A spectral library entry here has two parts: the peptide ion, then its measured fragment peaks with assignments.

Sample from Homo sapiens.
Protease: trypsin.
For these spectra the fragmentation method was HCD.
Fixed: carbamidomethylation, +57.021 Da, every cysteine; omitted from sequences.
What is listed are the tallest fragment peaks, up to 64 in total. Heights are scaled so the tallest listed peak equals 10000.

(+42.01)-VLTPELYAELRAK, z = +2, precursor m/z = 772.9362
102.055 / 313 (immonium E)
110.071 / 223
114.091 / 1725 (a1)
120.081 / 458
129.102 / 301 (y1-H2O)
136.076 / 213 (immonium Y)
142.172 / 146
147.113 / 396 (y1)
164.143 / 145
173.130 / 300
181.171 / 227
185.165 / 220
199.107 / 583 (internal TP)
199.181 / 151
201.124 / 155 (y2-NH3)
209.166 / 427
211.144 / 179
213.161 / 412
215.140 / 251 (internal LT)
227.102 / 1447 (internal PE)
227.175 / 4780 (a2)
237.159 / 727 (b2-H2O)
255.170 / 5488 (b2)
257.150 / 189
310.214 / 395
312.195 / 290
328.152 / 289 (internal TPE)
328.225 / 207 (a3)
338.207 / 610 (b3-H2O)
340.186 / 1115 (internal PEL)
356.218 / 2095 (b3)
374.253 / 227 (y3)
412.020 / 153
487.334 / 536 (y4)
546.811 / 285 (y9++)
582.319 / 203 (b5)
595.332 / 5854 (y10++)
616.375 / 339 (y5)
616.844 / 230
619.905 / 192
636.854 / 251 (y11-H2O++)
645.855 / 1680 (y11++)
687.414 / 1066 (y6)
754.924 / 634
763.931 / 798 (precursor-H2O++)
806.083 / 144
850.478 / 2634 (y7)
885.824 / 156
892.487 / 227
963.564 / 1833 (y8)
1002.453 / 146
1061.575 / 330
1092.606 / 913 (y9)
1171.645 / 203
1189.656 / 10000 (y10)
1231.670 / 325
1232.696 / 317
1246.693 / 205
1290.706 / 3743 (y11)
1342.684 / 244
1403.480 / 171
1403.791 / 547 (y12)
1469.622 / 146
1542.721 / 197
Match confidence: 0.99

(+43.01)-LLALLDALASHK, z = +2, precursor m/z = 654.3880
120.082 / 550
123.081 / 4858
129.103 / 3591 (a1)
132.026 / 583
139.076 / 663
151.076 / 748
157.097 / 4053 (b1)
162.334 / 821
169.086 / 1478
179.109 / 762
181.123 / 665
188.219 / 672
188.754 / 659
193.075 / 799
194.117 / 1372
198.470 / 709
199.179 / 867 (internal LL-CO)
205.824 / 736
227.176 / 971 (internal LL)
260.417 / 1085
267.159 / 1080
270.181 / 10000 (b2)
284.171 / 1072 (y2)
289.757 / 1013
300.358 / 978
309.168 / 1129
341.218 / 9546 (b3)
352.644 / 1180
354.079 / 1231
371.203 / 3645 (y3)
442.243 / 1505 (y4)
454.301 / 1586 (b4)
560.757 / 1214
676.356 / 1147
725.495 / 1219
741.390 / 4697 (y7)
854.470 / 8643 (y8)
967.548 / 6479 (y9)
969.565 / 1259
1038.599 / 6514 (y10)
Match confidence: 0.99

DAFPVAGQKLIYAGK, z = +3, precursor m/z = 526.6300
120.081 / 10000 (immonium F)
126.092 / 435
129.103 / 2043 (y1-H2O)
130.086 / 443 (y1-NH3)
136.076 / 1176 (immonium Y)
141.066 / 453
147.113 / 1069 (y1)
159.077 / 3101 (a2)
169.134 / 3208 (internal PV-CO)
187.071 / 2150 (b2)
197.129 / 1915 (internal PV)
199.180 / 311
201.124 / 233
204.135 / 1642 (y2)
208.044 / 232
208.064 / 6665
210.079 / 311
213.993 / 1819
232.003 / 1111
240.133 / 335
241.999 / 377
245.129 / 338 (internal FP)
255.019 / 1785
257.000 / 333
268.166 / 367 (internal PVA)
273.030 / 981
275.173 / 1349 (y3)
284.009 / 907
289.025 / 217
289.118 / 363
331.065 / 316
342.214 / 221
405.205 / 236
415.584 / 976 (y12+++)
423.065 / 1472
438.235 / 1478 (y4)
453.242 / 311
454.981 / 447
455.969 / 2228
465.963 / 1033
468.980 / 847
478.973 / 410
479.966 / 333
480.963 / 418
496.995 / 1198
497.978 / 235
507.974 / 1293
524.813 / 2205 (y10++)
534.246 / 271
551.319 / 978 (y5)
574.350 / 2236 (y11++)
581.345 / 313 (internal PVAGQK)
611.385 / 350
622.872 / 5649 (y12++)
664.406 / 392 (y6)
696.410 / 902 (y13++)
696.915 / 1367 (y13++ isotope)
697.315 / 826
792.498 / 895 (y7)
845.492 / 379
977.581 / 851 (y9)
1041.610 / 471
1048.609 / 1842 (y10)
1060.467 / 284
Match confidence: 0.99